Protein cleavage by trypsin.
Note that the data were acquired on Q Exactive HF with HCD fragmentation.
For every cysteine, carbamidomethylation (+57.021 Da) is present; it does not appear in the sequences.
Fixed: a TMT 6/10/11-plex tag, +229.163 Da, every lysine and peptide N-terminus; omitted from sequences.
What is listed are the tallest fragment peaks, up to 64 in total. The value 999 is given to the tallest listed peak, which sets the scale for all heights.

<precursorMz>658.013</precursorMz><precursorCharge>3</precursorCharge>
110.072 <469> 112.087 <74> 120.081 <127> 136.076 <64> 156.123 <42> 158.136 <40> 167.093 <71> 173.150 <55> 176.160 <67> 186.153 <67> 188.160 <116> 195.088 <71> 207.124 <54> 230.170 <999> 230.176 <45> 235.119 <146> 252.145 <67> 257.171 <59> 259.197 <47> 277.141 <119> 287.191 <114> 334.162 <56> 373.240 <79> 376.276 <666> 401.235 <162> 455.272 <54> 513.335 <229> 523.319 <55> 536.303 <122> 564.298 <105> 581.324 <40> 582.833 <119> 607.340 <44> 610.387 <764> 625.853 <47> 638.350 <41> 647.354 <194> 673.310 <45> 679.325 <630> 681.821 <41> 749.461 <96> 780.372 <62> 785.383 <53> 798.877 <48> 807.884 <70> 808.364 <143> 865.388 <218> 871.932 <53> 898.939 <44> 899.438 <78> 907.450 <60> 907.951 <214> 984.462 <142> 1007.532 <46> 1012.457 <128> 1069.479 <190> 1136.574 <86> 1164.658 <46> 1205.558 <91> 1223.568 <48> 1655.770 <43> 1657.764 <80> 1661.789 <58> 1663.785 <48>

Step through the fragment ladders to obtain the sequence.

The 3+ precursor ion, m/z 658.013, has neutral mass 1971.017 Da.

From the C-terminus, the y series, with water plus one proton (19.018) as its origin:
y1 376.276: +357.258 = K(+229.16)
y2 513.335: +137.059 = H
y3 610.387: +97.052 = P
y? 1164.658: +554.271 = a gap of unknown composition
Last y ion to MH+: 807.37 = a gap of unknown composition

b ions read from the N-terminal end; the starting point is a proton (1.007):
b1 287.191: +286.184 = G with the terminal +229.16
b2 401.235: +114.044 = N
b3 564.298: +163.063 = Y
b4 679.325: +115.027 = D
b5 808.364: +129.039 = E
b6 865.388: +57.024 = G
b7 1012.457: +147.069 = F
b8 1069.479: +57.022 = G

Across the two ladders, b 1069.479 to the complement of y 610.387: 293.17 = a gap that could be H + R

Combined: GNYDEGFG<gap 293.17>PHK. These steps give only the mass of each gap.

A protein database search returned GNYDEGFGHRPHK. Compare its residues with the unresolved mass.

The gap of 293.17 is HR, calculated 293.160.
Calculated mass 1971.012 Da; observed 1971.017 Da.

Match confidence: near certain
Assigned peaks:
110.072: imm H
112.087: imm R-NH3
120.081: imm F
136.076: imm Y
167.093: internal GH-CO
195.088: internal GH
207.124: internal PH-CO
230.170: tag ion
235.119: internal PH
257.171: y2²⁺
259.197: a1
287.191: b1
373.240: a2
376.276: y1
401.235: b2
513.335: y2
536.303: a3
564.298: b3
582.833: y8²⁺
610.387: y3
638.350: y9-H2O²⁺
647.354: y9²⁺
673.310: b10-NH3²⁺
679.325: b4
681.821: b10²⁺
749.461: y4-NH3
780.372: a5
798.877: b12²⁺
808.364: b5
865.388: b6
984.462: a7
1012.457: b7
1069.479: b8
1164.658: y8